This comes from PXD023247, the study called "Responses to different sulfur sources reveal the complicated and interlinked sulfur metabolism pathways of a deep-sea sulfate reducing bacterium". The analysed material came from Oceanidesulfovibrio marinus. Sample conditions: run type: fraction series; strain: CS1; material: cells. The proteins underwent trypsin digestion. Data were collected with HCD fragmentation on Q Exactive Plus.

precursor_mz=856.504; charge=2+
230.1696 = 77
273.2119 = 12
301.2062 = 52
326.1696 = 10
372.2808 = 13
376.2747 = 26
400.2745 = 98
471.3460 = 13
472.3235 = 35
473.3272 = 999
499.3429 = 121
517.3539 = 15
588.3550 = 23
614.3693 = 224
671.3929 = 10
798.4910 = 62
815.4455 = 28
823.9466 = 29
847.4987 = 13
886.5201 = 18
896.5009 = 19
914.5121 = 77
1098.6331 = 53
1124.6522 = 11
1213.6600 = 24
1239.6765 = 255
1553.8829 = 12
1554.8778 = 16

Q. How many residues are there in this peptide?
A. 13 residues.

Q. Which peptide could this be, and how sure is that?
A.
  [TMT6plex]-AVVN[Deamidated]GGSVPLDPK[TMT6plex] (confidence 0.99)

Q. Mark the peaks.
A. 230.1696 is cleaved tag; 273.2119 is a1; 301.2062 is b1; 326.1696 is internal-PLD; 372.2808 is a2; 376.2747 is y1; 400.2745 is b2; 471.3460 is a3; 473.3272 is y2; 499.3429 is b3; 588.3550 is y3; 614.3693 is b4; 671.3929 is b5; 798.4910 is y5; 815.4455 is b7; 847.4987 is precursor-H2O²⁺; 886.5201 is a8; 896.5009 is b8-H2O; 914.5121 is b8; 1098.6331 is y9; 1124.6522 is b10; 1213.6600 is y10; 1239.6765 is b11

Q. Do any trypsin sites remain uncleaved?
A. None.